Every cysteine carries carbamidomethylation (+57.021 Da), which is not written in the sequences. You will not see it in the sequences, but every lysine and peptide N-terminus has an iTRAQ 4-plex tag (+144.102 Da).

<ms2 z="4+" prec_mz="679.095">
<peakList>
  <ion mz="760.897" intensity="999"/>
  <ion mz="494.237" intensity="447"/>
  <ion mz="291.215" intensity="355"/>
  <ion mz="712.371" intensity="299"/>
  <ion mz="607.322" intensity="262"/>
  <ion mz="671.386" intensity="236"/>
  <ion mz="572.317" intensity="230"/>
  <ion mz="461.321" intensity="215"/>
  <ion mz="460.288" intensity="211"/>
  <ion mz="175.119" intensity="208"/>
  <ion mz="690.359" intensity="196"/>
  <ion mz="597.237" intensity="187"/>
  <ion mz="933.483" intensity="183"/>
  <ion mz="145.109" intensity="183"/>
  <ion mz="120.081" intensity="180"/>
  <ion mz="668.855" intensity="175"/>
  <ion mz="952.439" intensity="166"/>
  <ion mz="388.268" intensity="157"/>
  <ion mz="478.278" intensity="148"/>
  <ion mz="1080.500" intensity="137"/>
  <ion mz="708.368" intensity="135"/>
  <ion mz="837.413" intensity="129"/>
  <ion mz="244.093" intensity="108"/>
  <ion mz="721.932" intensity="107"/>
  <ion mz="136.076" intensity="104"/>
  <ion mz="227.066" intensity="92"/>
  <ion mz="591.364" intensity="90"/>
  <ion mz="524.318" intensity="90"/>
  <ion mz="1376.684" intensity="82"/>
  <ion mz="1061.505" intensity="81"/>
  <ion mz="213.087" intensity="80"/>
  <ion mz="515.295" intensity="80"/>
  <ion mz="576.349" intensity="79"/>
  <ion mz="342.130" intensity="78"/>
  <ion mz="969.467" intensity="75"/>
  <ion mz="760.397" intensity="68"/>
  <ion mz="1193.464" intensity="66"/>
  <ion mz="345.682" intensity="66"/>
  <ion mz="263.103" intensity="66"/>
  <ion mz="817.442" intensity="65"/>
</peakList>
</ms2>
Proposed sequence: YADLTEDQLPSCESLKDTIAR
Estimated probability: 99%
Runners-up: -
Bond coverage: 12 of 20 | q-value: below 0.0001 | Source protein: Phosphoglycerate mutase 1 (Pgam1, Q9DBJ1) | Measured neutral mass: 2712.351 Da
Identified fragments:
  760.897 y12²⁺
  494.237 b3
  712.371 y11²⁺
  607.322 b4
  460.288 y4
  175.119 y1
  690.359 b5-H2O
  145.109 intact tag
  668.855 y10²⁺
  952.439 b7
  1080.500 b8
  708.368 b5
  837.413 b6
  244.093 int. DQ
  136.076 Y immonium
  524.318 y8²⁺
  817.442 y13²⁺

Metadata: The sample was prepared from Mus musculus. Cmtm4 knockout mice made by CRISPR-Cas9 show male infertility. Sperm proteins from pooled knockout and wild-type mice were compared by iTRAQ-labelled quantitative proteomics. Sample conditions: material: sperm; itraq mix: Cmtm4 knockout and wild type. Proteins were digested with trypsin. Instrument | Q Exactive.